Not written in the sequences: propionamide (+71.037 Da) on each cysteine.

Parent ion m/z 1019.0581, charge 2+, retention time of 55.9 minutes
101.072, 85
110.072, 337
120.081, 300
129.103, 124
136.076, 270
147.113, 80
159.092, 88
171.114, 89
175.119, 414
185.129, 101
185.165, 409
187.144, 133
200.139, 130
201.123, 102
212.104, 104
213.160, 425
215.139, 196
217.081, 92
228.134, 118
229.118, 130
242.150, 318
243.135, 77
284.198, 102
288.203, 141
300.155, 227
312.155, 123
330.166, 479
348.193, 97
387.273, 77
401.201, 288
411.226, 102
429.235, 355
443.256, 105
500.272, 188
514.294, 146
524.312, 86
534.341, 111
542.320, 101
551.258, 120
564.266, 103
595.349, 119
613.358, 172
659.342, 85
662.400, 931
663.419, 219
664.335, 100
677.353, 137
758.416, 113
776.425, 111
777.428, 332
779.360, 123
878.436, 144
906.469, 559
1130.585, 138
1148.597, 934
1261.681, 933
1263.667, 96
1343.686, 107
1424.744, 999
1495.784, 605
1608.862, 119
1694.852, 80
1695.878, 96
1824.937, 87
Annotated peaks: y12 1424.74 | y10 1148.60 | y11 1261.68 | y6 662.40 | y13 1495.78 | y8 906.47 | internal LTD 330.17 | b2 213.16 | y1 175.12 | a2 185.17 | b4 429.24 | y7 777.43 | immonium F 120.08 | internal TDLA 401.20 | immonium Y 136.08 | internal DLA 300.16 | internal LT 215.14 | b6 613.36 | y2 288.20 | y10-H2O 1130.59 | internal LT-CO 187.14 | internal DL 229.12 | internal LTD-H2O 312.16 | b6-H2O 595.35 | y14 1608.86 | b7-H2O 758.42 | b7 776.43 | y4 534.34 | b4-H2O 411.23 | internal DL-CO 201.12 | internal LA 185.13 | b5 542.32 | internal LAY 348.19 | internal TD 217.08 | y16 1824.94 | b5-H2O 524.31 | y3 387.27 | internal LE 243.14
Potential peptides: {"VLTDLAYLEIEDGAFVLR": 0.90}
Mods: none
Precursor error: +9.1 ppm
Explained intensity: 76%
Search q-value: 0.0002
Measured neutral mass: 2036.102 Da
Stretches of unproven order: V1-L2, T3-D4, E9-I10, G13-A14

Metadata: The proteins had been digested by trypsin. The instrument used was Q Exactive.